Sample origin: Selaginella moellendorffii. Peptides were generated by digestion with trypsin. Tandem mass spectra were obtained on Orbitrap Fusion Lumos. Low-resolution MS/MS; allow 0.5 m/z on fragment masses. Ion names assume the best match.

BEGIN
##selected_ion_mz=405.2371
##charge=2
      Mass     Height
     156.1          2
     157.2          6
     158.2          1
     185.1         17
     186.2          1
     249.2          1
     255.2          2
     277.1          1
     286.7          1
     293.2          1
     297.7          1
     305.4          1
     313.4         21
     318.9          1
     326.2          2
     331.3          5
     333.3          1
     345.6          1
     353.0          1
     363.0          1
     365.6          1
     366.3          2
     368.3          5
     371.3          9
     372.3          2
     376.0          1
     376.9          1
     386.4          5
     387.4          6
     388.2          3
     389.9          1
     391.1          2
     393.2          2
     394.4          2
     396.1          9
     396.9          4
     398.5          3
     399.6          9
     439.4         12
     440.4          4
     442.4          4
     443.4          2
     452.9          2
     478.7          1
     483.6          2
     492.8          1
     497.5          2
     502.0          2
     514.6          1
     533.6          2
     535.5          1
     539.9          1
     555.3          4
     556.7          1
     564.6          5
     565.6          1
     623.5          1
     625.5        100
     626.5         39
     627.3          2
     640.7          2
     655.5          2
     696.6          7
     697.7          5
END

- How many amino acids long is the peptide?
  The peptide has 7 residues.

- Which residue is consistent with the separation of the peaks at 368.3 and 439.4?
  Between the peaks lies a gap of 71.1, matching alanine (A), for which the residue mass is 71.0.

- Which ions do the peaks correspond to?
  y5	625.5
y5 13C	626.5
y5^2	313.4
b2	185.1
y4	439.4
prec-H2O^2	396.1
b3	371.3
y6	696.6
a2	157.2
y3	368.3
y4 13C	440.4
b5	555.3
b4	442.4
y1	156.1
b3 13C	372.3

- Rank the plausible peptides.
  LAWALVH
Assignment confidence: very high, 99%
Could also be: nothing close

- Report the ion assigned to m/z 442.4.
  That's b4 at m/z 442.4, in other words the first 4 residues (LAWA), charge 1+.

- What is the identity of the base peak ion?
  At m/z 625.5: y5, corresponding to the last 5 residues (WALVH), charge 1+.

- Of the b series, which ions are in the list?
  b2, b3, b4 and b5.

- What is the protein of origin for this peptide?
  Mitochondrial fission 1 protein (SELMODRAFT_131532, D8T3Z0), residues 50 to 56; the same sequence is also encoded elsewhere (other genes: 1).